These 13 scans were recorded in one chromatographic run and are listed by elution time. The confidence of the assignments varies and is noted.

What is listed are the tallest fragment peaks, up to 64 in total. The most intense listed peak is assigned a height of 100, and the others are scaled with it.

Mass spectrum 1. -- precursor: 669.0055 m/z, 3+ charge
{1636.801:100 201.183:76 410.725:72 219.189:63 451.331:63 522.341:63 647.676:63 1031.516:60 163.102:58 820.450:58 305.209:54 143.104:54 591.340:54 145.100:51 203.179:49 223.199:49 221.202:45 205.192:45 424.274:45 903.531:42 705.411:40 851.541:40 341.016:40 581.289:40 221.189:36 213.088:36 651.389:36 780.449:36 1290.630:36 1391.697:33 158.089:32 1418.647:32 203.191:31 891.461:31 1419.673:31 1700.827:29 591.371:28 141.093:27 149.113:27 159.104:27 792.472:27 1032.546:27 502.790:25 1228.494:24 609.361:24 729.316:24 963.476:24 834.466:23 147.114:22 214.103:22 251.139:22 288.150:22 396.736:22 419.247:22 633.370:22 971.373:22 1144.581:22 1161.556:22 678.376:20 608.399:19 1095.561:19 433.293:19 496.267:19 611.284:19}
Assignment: [iTRAQ8plex]-FRPDM[Oxidation]EEEEAK[iTRAQ8plex], low, 55%
Neutral mass: 2003.995 Da
Assignments: {"651.39": "y3", "780.45": "y4", "820.45": "b4", "891.46": "y5-H2O", "1032.55": "b6-CH4SO", "1290.63": "b8-CH4SO", "1419.67": "b9-CH4SO", "792.47": "a4", "647.68": "precursor-CH4SO³⁺"}

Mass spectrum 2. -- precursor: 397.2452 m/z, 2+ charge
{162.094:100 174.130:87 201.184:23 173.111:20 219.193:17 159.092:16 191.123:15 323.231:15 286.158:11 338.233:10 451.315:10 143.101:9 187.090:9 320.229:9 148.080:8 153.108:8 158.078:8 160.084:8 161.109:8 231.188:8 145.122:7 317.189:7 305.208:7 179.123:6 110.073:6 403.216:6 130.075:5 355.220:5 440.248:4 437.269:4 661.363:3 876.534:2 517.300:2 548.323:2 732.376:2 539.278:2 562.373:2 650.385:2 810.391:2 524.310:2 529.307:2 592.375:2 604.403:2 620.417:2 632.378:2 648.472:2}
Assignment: no confident match
Neutral mass: 792.476 Da

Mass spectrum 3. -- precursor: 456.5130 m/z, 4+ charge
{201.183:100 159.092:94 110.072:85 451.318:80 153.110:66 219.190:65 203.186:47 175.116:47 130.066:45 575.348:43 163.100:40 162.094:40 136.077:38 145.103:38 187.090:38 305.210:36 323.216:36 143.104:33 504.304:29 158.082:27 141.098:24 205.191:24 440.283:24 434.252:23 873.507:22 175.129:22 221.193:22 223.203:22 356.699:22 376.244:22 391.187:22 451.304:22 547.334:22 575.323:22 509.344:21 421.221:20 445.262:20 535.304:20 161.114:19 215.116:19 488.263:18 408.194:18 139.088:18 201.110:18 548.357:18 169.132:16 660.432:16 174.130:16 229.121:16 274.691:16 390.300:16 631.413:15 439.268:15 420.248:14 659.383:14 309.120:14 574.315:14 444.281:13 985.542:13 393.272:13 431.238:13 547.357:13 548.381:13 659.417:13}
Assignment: [iTRAQ8plex]-ELLGLSDEGGPK[iTRAQ8plex], very low, 30%
Neutral mass: 1822.023 Da
Assignments: {"451.32": "y1", "548.38": "y2", "274.69": "y2²⁺", "434.25": "b1", "547.33": "b2", "660.43": "b3", "488.26": "y7-H2O²⁺"}

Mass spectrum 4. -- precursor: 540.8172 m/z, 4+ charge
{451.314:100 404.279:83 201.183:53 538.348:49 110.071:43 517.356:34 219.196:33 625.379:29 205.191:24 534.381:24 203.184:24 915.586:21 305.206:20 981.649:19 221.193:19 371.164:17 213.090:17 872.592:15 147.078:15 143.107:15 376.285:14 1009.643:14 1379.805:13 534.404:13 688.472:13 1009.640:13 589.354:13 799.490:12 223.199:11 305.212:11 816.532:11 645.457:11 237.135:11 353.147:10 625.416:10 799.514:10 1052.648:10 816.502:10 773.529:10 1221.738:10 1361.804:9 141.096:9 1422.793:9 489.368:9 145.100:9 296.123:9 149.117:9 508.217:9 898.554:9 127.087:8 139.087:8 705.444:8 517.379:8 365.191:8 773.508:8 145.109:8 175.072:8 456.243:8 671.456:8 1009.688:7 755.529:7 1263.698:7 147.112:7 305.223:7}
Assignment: none found
Neutral mass: 2159.240 Da

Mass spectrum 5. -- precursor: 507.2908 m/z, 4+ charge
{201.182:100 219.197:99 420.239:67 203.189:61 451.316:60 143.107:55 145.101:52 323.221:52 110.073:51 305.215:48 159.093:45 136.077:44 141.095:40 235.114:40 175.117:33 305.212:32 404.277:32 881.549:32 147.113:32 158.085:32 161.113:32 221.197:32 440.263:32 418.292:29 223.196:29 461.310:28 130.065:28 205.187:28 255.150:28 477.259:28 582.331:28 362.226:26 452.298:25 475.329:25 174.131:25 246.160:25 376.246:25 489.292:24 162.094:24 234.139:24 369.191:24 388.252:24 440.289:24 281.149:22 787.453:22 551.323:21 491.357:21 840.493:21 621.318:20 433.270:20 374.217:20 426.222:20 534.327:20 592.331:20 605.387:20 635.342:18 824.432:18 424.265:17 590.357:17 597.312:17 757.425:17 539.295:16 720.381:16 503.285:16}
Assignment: none found
Neutral mass: 2025.134 Da

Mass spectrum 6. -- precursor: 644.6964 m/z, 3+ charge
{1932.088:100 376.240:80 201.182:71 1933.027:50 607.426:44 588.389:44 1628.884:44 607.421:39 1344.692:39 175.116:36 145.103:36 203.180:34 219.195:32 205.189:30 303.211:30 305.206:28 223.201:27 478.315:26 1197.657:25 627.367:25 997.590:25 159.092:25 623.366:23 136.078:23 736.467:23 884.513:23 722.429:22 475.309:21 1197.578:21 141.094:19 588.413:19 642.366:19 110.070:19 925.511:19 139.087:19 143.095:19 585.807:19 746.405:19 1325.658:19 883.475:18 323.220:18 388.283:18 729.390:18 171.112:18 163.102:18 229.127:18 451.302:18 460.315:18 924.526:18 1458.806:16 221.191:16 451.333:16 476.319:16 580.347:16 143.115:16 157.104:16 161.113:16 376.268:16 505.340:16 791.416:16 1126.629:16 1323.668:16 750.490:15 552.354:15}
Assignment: [iTRAQ8plex]-AVLFC[Carbamidomethyl]LSDDK[iTRAQ8plex]R, fairly high, 85%
Chemical formula: C71[13C]14H142N22[15N]2O24S
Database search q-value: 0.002
Protein's organism: Felis catus
Neutral mass: 1931.067 Da
Assignments: {"175.12": "y1", "607.42": "y2", "1344.69": "y8", "729.39": "y9²⁺", "475.31": "b2", "588.41": "b3", "1325.66": "b9", "1932.09": "precursor"}

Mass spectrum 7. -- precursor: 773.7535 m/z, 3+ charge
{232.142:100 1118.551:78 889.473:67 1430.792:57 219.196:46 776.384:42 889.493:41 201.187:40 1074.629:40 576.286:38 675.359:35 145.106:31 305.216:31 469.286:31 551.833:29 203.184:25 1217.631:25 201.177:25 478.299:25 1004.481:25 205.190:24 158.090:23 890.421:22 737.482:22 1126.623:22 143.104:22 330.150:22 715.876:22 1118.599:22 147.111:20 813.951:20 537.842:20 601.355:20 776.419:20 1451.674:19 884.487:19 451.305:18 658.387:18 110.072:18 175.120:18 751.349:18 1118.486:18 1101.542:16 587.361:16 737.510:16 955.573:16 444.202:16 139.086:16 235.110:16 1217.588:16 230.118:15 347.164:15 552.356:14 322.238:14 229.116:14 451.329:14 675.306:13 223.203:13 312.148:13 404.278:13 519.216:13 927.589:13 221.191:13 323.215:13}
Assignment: [iTRAQ8plex]-K[iTRAQ8plex]MSFVNDLTVTQDGR, high, 99%
Chemical formula: C86[13C]14H167N27[15N]2O31S
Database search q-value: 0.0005
Protein's organism: Felis catus
Neutral mass: 2318.239 Da
Assignments: {"175.12": "y1", "232.14": "y2", "347.16": "y3", "776.38": "y7", "889.47": "y8", "1004.48": "y9", "1118.55": "y10", "1217.63": "y11", "737.51": "b1", "955.57": "b3", "478.30": "b3²⁺", "551.83": "b4²⁺", "601.36": "b5²⁺", "658.39": "b6²⁺", "1430.79": "b7", "158.09": "y1-NH3", "469.29": "b3-H2O²⁺", "813.95": "b9-H2O²⁺", "927.59": "a3"}

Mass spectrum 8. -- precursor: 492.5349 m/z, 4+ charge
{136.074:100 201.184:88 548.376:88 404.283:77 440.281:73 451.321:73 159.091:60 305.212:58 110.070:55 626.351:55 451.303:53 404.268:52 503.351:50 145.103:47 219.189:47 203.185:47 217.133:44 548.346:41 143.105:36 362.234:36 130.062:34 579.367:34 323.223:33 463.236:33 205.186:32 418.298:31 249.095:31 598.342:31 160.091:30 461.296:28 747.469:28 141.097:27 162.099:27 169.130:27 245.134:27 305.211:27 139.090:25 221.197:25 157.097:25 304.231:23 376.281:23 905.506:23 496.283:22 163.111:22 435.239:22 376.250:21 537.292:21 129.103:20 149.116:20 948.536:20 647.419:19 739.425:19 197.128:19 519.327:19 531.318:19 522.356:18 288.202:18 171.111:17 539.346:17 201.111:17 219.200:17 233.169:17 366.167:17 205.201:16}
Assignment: no peptide assigned
Neutral mass: 1966.110 Da

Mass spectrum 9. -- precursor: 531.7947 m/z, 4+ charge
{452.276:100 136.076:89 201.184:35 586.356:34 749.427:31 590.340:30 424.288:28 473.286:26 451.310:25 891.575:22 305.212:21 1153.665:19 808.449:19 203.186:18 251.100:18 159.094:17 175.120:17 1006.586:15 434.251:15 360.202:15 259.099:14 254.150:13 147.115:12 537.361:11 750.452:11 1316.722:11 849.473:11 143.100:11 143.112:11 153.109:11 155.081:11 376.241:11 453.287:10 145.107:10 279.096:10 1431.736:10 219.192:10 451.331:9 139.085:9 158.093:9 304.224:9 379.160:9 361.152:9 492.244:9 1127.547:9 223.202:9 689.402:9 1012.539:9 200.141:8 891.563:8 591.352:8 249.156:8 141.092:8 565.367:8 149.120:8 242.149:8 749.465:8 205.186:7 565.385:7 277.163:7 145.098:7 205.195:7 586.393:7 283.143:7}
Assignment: [iTRAQ8plex]-FLQDYFDGNLK[iTRAQ8plex]R, high, 99%
Chemical formula: C84[13C]14H150N24[15N]2O26
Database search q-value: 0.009
Protein's organism: Felis catus
Neutral mass: 2123.150 Da
Assignments: {"175.12": "y1", "891.56": "y5", "1006.59": "y6", "1153.67": "y7", "1316.72": "y8", "1431.74": "y9", "452.28": "b1", "565.37": "b2", "808.45": "b4", "158.09": "y1-NH3", "424.29": "a1", "537.36": "a2", "136.08": "imm. Y", "305.21": "whole tag"}

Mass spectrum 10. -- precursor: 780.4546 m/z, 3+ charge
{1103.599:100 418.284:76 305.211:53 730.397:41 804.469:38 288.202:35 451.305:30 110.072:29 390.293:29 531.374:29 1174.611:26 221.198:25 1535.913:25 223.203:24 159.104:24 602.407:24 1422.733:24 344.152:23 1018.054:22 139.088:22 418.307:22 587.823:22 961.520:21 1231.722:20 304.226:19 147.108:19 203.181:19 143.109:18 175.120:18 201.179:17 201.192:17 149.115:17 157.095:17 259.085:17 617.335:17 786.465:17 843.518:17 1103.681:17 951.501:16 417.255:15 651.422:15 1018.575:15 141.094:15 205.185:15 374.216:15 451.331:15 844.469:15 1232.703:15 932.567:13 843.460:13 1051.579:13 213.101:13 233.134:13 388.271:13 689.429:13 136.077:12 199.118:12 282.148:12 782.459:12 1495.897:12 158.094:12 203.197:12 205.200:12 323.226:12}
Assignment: [iTRAQ8plex]-ILASDK[iTRAQ8plex]PYILAEELR, high, 99%
Chemical formula: C93[13C]14H179N25[15N]2O30
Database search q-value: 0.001
Protein's organism: Felis catus
Neutral mass: 2338.342 Da
Assignments: {"175.12": "y1", "288.20": "y2", "617.34": "y5", "730.40": "y6", "1103.60": "y9", "1535.91": "y10", "531.37": "b2", "602.41": "b3", "804.47": "b5", "158.09": "y1-NH3", "786.47": "b5-H2O", "1018.05": "b13-NH3²⁺", "390.29": "a1", "136.08": "imm. Y", "305.21": "whole tag"}

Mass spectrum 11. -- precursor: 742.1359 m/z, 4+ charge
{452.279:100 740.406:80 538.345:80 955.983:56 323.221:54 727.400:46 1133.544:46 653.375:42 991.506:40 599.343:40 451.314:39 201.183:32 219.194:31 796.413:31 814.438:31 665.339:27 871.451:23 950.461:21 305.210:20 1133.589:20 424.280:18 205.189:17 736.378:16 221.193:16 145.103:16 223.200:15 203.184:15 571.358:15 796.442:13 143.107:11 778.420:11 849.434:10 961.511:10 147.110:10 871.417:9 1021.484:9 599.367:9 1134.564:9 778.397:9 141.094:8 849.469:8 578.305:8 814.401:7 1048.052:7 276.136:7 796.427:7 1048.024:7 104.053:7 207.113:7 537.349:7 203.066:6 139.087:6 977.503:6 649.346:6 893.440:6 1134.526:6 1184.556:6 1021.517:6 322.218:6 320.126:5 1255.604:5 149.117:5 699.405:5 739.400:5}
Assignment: not identified
Neutral mass: 2964.514 Da

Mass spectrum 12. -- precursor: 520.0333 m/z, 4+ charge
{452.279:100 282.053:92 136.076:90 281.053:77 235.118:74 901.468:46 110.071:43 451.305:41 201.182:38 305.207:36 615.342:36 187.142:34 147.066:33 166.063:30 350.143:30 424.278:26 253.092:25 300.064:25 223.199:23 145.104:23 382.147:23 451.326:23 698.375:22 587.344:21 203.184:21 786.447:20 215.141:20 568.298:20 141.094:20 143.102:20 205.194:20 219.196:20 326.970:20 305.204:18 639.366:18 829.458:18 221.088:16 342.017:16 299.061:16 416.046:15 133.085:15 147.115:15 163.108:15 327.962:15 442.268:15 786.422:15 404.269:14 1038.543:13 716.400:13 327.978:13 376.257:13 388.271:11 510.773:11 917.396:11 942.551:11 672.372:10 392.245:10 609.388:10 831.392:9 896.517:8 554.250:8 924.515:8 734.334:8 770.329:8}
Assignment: [iTRAQ8plex]-FYTLIPHDFGMK[iTRAQ8plex], fairly high, 90%
Chemical formula: C85[13C]14H149N21[15N]2O23S
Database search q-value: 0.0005
Protein's organism: Felis catus
Neutral mass: 2076.104 Da
Assignments: {"451.33": "y1", "786.45": "y4", "901.47": "y5", "1038.54": "y6", "568.30": "y7²⁺", "452.28": "b1", "615.34": "b2", "716.40": "b3", "942.55": "b5", "510.77": "y6-H2O²⁺", "672.37": "y9-H2O²⁺", "698.38": "b3-H2O", "424.28": "a1", "587.34": "a2", "350.14": "PHD internal", "110.07": "imm. H", "136.08": "imm. Y"}

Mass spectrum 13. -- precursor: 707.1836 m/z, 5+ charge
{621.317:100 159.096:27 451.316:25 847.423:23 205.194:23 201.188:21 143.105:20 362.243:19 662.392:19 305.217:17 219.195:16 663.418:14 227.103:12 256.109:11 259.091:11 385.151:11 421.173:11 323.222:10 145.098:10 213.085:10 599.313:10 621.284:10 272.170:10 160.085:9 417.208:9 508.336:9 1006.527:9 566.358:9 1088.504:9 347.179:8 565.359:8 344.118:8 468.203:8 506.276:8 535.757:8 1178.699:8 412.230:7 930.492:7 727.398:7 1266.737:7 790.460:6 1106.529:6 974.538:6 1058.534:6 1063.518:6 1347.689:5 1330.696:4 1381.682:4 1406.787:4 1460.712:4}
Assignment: [iTRAQ8plex]-GGSDPETTGIQIWSEVFTVEK[iTRAQ8plex]PGGK[iTRAQ8plex], fairly high, 90%
Chemical formula: C137[13C]21H251N38[15N]3O49
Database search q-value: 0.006
Protein's organism: Felis catus
Neutral mass: 3530.882 Da
Assignments: {"451.32": "y1", "508.34": "y2", "565.36": "y3", "621.32": "b4", "847.42": "b6", "1106.53": "b9", "1347.69": "b11", "1088.50": "b9-H2O"}

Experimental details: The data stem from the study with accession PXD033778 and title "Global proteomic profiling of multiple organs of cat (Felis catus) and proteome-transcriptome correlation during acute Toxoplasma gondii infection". Species: Felis catus. Peptides were produced with trypsin as the protease. Instrument = TripleTOF 5600.